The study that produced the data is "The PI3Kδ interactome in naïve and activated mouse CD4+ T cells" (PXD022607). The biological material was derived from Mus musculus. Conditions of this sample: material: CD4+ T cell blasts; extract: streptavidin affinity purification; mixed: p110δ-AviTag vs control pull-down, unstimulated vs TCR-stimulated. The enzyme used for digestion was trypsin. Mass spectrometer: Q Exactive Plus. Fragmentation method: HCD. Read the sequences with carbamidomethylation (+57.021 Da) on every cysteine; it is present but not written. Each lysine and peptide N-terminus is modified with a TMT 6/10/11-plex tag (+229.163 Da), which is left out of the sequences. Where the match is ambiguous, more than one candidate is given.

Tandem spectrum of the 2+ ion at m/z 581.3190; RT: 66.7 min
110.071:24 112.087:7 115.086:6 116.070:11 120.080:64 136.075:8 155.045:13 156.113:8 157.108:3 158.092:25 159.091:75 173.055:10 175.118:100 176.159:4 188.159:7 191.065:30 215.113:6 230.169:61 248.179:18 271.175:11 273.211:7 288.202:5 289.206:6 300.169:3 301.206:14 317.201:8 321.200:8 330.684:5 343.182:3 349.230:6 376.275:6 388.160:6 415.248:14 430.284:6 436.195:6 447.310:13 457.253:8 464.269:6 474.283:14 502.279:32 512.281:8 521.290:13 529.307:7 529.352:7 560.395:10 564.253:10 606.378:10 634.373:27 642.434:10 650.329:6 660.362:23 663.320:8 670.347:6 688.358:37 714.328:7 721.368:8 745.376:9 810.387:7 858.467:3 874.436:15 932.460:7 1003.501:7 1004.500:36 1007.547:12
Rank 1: ANSWWLR, probability 99%
Modified residues: only the fixed ones; Formula: C52[13C]4H81N14[15N]O12; Theoretical neutral mass: 1160.6294 Da; Error: -5.1 ppm; Bonds covered: 6 of 6; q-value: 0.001; Protein: Bifunctional purine biosynthesis protein ATIC (Atic, Q9CWJ9); Protein positions: 462-468; Organism: Mus musculus; Neutral mass: 1160.623 Da
Ions assigned: 175.118 y1; 288.202 y2; 474.283 y3; 660.362 y4; 330.684 y4^2; 301.206 b1; 415.248 b2; 502.279 b3; 688.358 b4; 874.436 b5; 157.108 y1-H2O; 158.092 y1-NH3; 271.175 y2-NH3; 457.253 y3-NH3; 670.347 b4-H2O; 273.211 a1; 300.169 internal-WL; 388.160 internal-NSW; 112.087 imm R-NH3; 159.091 imm W; 230.169 intact tag